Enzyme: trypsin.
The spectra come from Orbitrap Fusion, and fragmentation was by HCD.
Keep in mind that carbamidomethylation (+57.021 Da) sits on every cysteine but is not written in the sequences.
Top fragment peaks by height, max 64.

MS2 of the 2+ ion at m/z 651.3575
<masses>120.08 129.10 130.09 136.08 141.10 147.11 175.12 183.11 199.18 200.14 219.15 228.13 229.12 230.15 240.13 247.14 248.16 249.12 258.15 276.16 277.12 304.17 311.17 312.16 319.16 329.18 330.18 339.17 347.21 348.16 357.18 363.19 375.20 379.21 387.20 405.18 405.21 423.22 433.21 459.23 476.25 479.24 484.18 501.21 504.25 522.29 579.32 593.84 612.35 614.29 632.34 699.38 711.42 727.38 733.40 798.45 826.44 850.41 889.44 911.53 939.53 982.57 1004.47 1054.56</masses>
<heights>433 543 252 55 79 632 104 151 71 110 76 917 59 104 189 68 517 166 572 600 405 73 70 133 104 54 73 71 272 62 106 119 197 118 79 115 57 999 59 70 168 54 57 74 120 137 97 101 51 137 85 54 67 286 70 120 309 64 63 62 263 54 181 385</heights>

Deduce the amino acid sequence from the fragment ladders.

Since the precursor at m/z 651.3575 has charge 2+, its neutral mass is 1300.700 Da.

y ladder (C-terminus first), start = water + proton (19.018):
y1 147.11: +128.09 = K
y2 248.16: +101.05 = T
y3 363.19: +115.03 = D
What remains between the final y ion and the whole peptide (MH+)? 938.52 = a stretch that the mass alone does not identify

b series read N-terminus first; origin at a proton (1.007):
b ion 501.21: +500.20 = a stretch that the mass alone does not identify
b ion 614.29: +113.08 = L/I
b ion 727.38: +113.09 = L/I
b ion 826.44: +99.06 = V
b ion 939.53: +113.09 = L/I
b ion 1054.56: +115.03 = D
How far from the last b ion to MH+ minus water? 229.14 = a gap that may be K + T (this step gives no order)

Sequence with mass gaps: (500.20 Da)LLVLDTK. L is written for L/I.

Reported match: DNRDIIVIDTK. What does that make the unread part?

500.20: DNRD, 500.198 by calculation
Total: 1300.699 Da calculated, 1300.700 Da from the precursor.

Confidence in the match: 0.99
Fragment annotation: 147.11 is y(1) | 248.16 is y(2) | 363.19 is y(3) | 593.84 is y(10) 2+ | 501.21 is b(4) | 614.29 is b(5) | 727.38 is b(6) | 826.44 is b(7) | 939.53 is b(8) | 1054.56 is b(9) | 129.10 is y(1)-H2O | 130.09 is y(1)-NH3 | 230.15 is y(2)-H2O | 484.18 is b(4)-NH3 | 405.21 is b(7)-NH3 2+ | 699.38 is a(6) | 798.45 is a(7) | 911.53 is a(8)